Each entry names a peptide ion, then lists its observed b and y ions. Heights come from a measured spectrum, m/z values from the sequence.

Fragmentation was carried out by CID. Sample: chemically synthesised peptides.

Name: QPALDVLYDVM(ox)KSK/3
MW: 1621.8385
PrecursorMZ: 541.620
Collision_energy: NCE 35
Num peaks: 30
181.624 1 y3++
226.119 1 b2
234.145 1 y2
255.141 1 y4++
297.156 1 b3
304.675 2 y5++
362.189 2 y6++
362.240 2 y3
410.240 3 b4
443.721 9 y7++
500.263 13 y8++
509.275 6 y4
525.267 2 b5
549.797 24 y9++
607.310 54 y10++
624.335 2 b6
663.852 24 y11++
695.358 2 b12++
699.371 100 y12++
723.371 2 y6
737.419 1 b7
738.874 2 b13++
747.897 1 y13++
886.434 2 y7
900.483 1 b8
999.518 1 y8
1015.509 1 b9
1098.586 1 y9
1114.578 1 b10
1213.613 1 y10

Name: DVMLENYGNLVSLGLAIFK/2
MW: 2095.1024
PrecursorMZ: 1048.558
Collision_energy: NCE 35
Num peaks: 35
294.181 3 y2
346.143 2 b3
407.265 8 y3
459.227 4 b4
474.300 3 y9++
478.302 14 y4
588.270 10 b5
591.386 7 y5
616.374 5 y12++
648.408 48 y6
702.313 10 b6
761.492 22 y7
819.448 3 y15++
848.524 100 y8
865.376 22 b7
922.398 10 b8
941.511 21 y17++
947.592 41 y9
1036.440 7 b9
1060.677 10 y10
1149.525 18 b10
1174.719 12 y11
1231.741 64 y12
1248.593 32 b11
1335.625 7 b12
1394.804 16 y13
1448.709 17 b13
1505.730 3 b14
1508.847 17 y14
1618.815 5 b15
1637.890 11 y15
1689.852 9 b16
1750.974 1 y16
1802.936 7 b17
1950.004 4 b18

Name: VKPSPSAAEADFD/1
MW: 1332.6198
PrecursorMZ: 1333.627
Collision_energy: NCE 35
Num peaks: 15
509.308 2 b5
596.220 1 y5
596.340 1 b6
667.257 4 y6
667.377 4 b7
738.294 6 y7
738.414 6 b8
867.457 10 b9
922.379 38 y9
938.494 8 b10
1009.411 5 y10
1053.521 63 b11
1106.464 100 y11
1200.589 25 b12
1234.559 5 y12

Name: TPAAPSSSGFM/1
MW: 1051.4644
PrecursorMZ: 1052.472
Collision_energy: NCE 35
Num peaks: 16
297.127 1 y2
341.182 2 b4
354.148 1 y3
438.235 1 b5
441.180 1 y4
525.267 3 b6
528.212 2 y5
612.299 3 b7
615.244 1 y6
699.331 5 b8
712.297 100 y7
756.352 4 b9
783.334 29 y8
854.371 5 y9
903.421 24 b10
951.424 4 y10

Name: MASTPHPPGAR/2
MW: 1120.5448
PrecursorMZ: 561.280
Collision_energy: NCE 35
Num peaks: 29
175.119 4 y1
203.085 4 b2
246.156 1 y2
249.145 2 y5++
290.117 1 b3
303.178 1 y3
313.142 1 b6++
317.675 8 y6++
361.668 1 b7++
366.201 22 y7++
391.165 3 b4
400.230 8 y4
410.195 1 b8++
416.725 5 y8++
460.241 19 y9++
474.224 1 b10++
488.217 2 b5
495.759 11 y10++
497.283 100 y5
625.276 35 b6
634.342 9 y6
722.329 2 b7
731.395 66 y7
819.382 1 b8
832.442 4 y8
876.403 1 b9
919.474 8 y9
947.440 4 b10
990.512 2 y10

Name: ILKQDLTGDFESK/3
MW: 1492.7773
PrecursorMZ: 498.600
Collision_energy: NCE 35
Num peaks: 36
147.113 1 y1
178.139 1 b3++
227.175 21 b2
234.145 19 y2
242.168 2 b4++
255.632 1 y4++
299.682 4 b5++
313.145 1 y5++
355.270 2 b3
356.224 24 b6++
363.187 4 y3
392.180 52 y7++
406.747 36 b7++
435.258 4 b8++
448.722 5 y8++
483.329 5 b4
492.772 93 b9++
510.256 11 y4
566.306 2 b10++
570.264 4 y10++
598.356 16 b5
625.283 36 y5
630.827 9 b11++
634.312 100 y11++
674.343 3 b12++
682.304 90 y6
690.854 38 y12++
711.440 23 b6
783.352 57 y7
812.488 4 b7
869.509 1 b8
896.436 1 y8
984.536 1 b9
1011.463 1 y9
1131.604 1 b10
1139.521 1 y10

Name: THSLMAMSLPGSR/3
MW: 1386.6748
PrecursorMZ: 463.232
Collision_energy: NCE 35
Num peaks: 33
163.577 1 b3++
175.119 1 y1
208.616 13 y4++
220.119 1 b4++
239.114 1 b2
262.151 1 y2
265.158 1 y5++
285.639 1 b5++
308.674 3 y6++
319.172 4 y3
321.157 1 b6++
326.146 1 b3
374.195 3 y7++
386.678 8 b7++
409.713 2 y8++
416.225 100 y4
475.233 1 y9++
486.736 51 b9++
529.309 4 y5
531.775 1 y10++
535.262 3 b10++
563.773 2 b11++
570.270 4 b5
575.291 2 y11++
607.289 1 b12++
616.341 7 y6
641.308 3 b6
747.382 1 y7
772.348 3 b7
818.419 1 y8
859.380 4 b8
949.459 1 y9
972.464 3 b9